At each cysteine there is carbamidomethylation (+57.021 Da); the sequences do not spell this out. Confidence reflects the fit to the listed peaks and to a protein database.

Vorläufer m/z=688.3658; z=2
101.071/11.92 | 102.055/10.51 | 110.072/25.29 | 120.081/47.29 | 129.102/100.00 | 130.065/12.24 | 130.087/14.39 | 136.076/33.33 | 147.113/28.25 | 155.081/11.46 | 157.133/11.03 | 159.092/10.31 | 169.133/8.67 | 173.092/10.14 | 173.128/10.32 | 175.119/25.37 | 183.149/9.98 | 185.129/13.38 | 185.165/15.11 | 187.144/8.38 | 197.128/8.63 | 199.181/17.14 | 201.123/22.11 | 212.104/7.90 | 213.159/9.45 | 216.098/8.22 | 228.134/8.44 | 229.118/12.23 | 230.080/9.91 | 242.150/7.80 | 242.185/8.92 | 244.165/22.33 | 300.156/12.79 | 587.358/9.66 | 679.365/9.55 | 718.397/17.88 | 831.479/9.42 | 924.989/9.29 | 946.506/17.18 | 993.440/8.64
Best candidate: ATGSLDIMAQQLK, 0.99
Formula: C58H102N16O20S; Bonds covered: 6 of 12; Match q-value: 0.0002; Observed mass: 1374.717 Da; Order not shown by the fragments: A1-T2, G3-L5, A9-L12
Peaks accounted for: Imm-Q = 101.071; y1-H2O = 129.102; y1-NH3 = 130.087; y1 = 147.113; b2-H2O = 155.081; b2 = 173.092; b3-H2O = 212.104; y2-H2O = 242.185; y5 = 587.358; parent-H2O++ = 679.365; y6 = 718.397; y7 = 831.479; y8 = 946.506

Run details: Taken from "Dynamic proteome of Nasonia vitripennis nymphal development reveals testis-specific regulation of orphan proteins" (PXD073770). Species: Nasonia vitripennis. Enzymatic digestion was performed using trypsin. Spectra were acquired on Q Exactive HF.